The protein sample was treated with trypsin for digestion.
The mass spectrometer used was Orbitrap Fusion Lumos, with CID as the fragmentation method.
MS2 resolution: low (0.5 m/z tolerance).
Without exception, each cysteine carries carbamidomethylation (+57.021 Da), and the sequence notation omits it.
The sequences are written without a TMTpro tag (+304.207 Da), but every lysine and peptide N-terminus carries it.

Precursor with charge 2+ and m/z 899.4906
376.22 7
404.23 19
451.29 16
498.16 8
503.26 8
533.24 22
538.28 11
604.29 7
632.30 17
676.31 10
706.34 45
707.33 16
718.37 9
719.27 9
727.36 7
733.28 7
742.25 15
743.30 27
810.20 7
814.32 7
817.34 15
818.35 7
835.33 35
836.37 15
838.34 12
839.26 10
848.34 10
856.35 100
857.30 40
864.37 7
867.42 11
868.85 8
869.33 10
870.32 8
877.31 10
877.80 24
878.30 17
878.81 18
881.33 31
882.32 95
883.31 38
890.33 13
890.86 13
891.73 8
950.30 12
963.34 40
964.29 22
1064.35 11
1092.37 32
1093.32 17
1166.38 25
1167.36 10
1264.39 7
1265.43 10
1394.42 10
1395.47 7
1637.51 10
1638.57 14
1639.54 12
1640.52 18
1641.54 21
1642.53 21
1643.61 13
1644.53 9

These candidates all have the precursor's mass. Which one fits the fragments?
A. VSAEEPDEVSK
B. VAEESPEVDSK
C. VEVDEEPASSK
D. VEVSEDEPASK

VEVSEDEPASK, option D. How many b and y ions does each candidate match? 5 for A, 8 for B, 8 for C and 15 for D.

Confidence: very strong
Peak annotations: a(1) 376.22 | b(1) 404.23 | y(1) 451.29 | b(2) 533.24 | y(2) 538.28 | a(3) 604.29 | b(3) 632.30 | y(4) 706.34 | y(4) isotope 707.33 | y(5)-H2O 817.34 | y(5) 835.33 | y(5) isotope 836.37 | b(5) 848.34 | precursor-H2O 2+ 890.33 | y(6) 950.30 | b(6) 963.34 | b(6) isotope 964.29 | b(7) 1092.37 | b(7) isotope 1093.32 | y(8) 1166.38 | y(8) isotope 1167.36 | y(9) 1265.43 | y(10) 1394.42 | y(10) isotope 1395.47